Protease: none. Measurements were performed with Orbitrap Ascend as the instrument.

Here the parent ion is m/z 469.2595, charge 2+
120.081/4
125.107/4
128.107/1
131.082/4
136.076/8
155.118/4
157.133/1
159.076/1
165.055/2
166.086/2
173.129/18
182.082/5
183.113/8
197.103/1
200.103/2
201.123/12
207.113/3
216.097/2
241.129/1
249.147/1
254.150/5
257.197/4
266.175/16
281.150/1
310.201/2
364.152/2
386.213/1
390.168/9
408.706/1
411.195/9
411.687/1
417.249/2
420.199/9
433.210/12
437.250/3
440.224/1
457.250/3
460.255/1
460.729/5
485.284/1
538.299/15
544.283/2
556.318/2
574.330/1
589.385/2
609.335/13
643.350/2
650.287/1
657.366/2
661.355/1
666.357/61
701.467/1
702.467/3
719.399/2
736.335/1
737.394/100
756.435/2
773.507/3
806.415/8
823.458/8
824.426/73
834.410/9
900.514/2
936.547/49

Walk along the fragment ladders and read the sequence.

The precursor ion at m/z 469.2595 carries charge 2+, so its neutral mass is 936.504 Da.

From the C-terminus, the y series, with water plus one proton (19.018) as its origin:
y1 182.082: +163.064 = Y
y2 281.150: +99.068 = V
y3 437.250: +156.100 = R
y4 538.299: +101.049 = T
y5 609.335: +71.036 = A
y6 666.357: +57.022 = G
y7 737.394: +71.037 = A
y8 824.426: +87.032 = S
From the last y ion up to MH+: 113.09 = L/I

b-ion series, N-terminus onward, starting at 1.007 (a proton):
b2 201.123: +200.116 = a gap that may be L/I + S, or T + V (this step gives no order)
b 657.366: +456.243 = a gap, not read here
b 756.435: +99.069 = V
What is left from the last b ion to MH+ less water: 163.07 = Y

Result: LSAGATRVY, 936.503 Da (calculated). Note that the steps do not separate L from I.

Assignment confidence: secure
Assigned peaks: 131.082 = int(SA-CO); 136.076 = Y immonium; 159.076 = int(SA); 173.129 = a2; 182.082 = y1; 183.113 = b2-H2O; 200.103 = int(AGA); 201.123 = b2; 216.097 = int(SAG); 254.150 = b3-H2O; 281.150 = y2; 386.213 = int(GATR); 437.250 = y3; 460.255 = precursor-H2O(2+); 538.299 = y4; 609.335 = y5; 657.366 = b7; 666.357 = y6; 737.394 = y7; 756.435 = b8; 806.415 = y8-H2O; 824.426 = y8